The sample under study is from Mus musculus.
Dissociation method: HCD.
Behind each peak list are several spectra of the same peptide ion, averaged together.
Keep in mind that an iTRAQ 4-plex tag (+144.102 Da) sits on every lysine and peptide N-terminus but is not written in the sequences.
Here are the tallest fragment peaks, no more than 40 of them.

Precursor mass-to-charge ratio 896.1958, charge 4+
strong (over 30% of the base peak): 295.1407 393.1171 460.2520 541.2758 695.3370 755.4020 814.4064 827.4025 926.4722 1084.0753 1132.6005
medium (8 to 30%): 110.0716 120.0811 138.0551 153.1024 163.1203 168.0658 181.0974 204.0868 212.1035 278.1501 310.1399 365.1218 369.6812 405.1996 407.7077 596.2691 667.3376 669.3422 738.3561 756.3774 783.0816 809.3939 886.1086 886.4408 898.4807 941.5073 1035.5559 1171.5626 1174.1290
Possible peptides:
1. SPPDQSAVPNT(ph)PPSTPVKLEEDLPQEPTSR (90%)
Formula: C146[13C]6H246N39[15N]2O56P
Calculated mass: 3580.7542 Da
Organism: Mus musculus
Explained peaks: PN internal = 212.1035, PPD internal = 310.1399, PNT(ph) internal = 393.1171, y7^2 = 407.7077, y4 = 460.2520, b4 = 541.2758, PPDQSA internal = 596.2691, b6-18 = 738.3561, y19^3 = 755.4020, b7-18 = 809.3939, y7 = 814.4064, b7 = 827.4025, y22^3 = 886.1086, y22^3 isotope = 886.4408, a8 = 898.4807, b8 = 926.4722, y15^2 = 941.5073, y17^2 = 1035.5559, y18^2 = 1084.0753, y19^2 = 1132.6005, y10 = 1171.5626, y20-98^2 = 1174.1290